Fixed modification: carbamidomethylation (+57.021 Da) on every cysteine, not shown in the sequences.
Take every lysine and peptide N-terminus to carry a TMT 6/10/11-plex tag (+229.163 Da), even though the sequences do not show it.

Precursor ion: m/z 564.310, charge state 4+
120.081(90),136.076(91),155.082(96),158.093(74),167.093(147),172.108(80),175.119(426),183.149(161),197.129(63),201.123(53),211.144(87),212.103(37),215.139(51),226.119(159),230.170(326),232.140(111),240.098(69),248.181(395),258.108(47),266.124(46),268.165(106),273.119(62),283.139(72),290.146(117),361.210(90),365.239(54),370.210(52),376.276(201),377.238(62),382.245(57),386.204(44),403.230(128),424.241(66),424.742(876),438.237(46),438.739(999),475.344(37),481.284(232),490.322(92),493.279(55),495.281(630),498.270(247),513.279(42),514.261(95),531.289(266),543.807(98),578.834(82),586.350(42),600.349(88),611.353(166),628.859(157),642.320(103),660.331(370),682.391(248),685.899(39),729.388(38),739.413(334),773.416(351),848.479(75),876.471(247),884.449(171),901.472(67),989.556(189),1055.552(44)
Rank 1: MHLAGHLPLGPQLEQLDR
Conf.: 0.90
Mods: only the fixed ones; Chemical formula: C97[13C]4H165N28[15N]O27S; Theoretical neutral mass: 2253.2255 Da; Backbone bonds with an ion: 17 of 17; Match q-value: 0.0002; Protein match: LIM domain kinase 1 (LIMK1, P53667); Precursor neutral mass: 2253.211 Da
Ions assigned: 155.082: int GP, 158.093: y1-NH3+, 175.119: y1+, 183.149: int LP-CO, 211.144: int LP, 226.119: int PQ, 230.170: whole tag, 240.098: int EQ-H2O, 258.108: int EQ, 266.124: int AGH, 268.165: int PLG, 273.119: y2-NH3+, 283.139: int GPQ, 290.146: y2+, 361.210: b1+, 370.210: b5++, 386.204: y3-NH3+, 403.230: y3+, 438.739: b6++, 493.279: int PLGPQ, 495.281: b7++, 498.270: b2+, 513.279: y4-H2O+, 514.261: y4-NH3+, 531.289: y4+, 543.807: b8++, 600.349: b9++, 611.353: b3+, 628.859: b10++, 642.320: y5-H2O+, 660.331: y5+, 682.391: b4+, 739.413: b5+, 773.416: y6+, 848.479: a6+, 876.471: b6+, 884.449: y7-NH3+, 901.472: y7+, 989.556: b7+, 1055.552: y9+

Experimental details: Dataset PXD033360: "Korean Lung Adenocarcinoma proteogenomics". The origin of the sample is Homo sapiens. Sample details: material: lung tissue; clinical group: never-smoker lung adenocarcinoma without EGFR or ALK alteration; extract: tryptic peptides, high-pH reversed-phase fraction, global proteome; fraction: 10. Digestion protease: trypsin. Mass spectrometer: Q Exactive. Fragmentation method: HCD.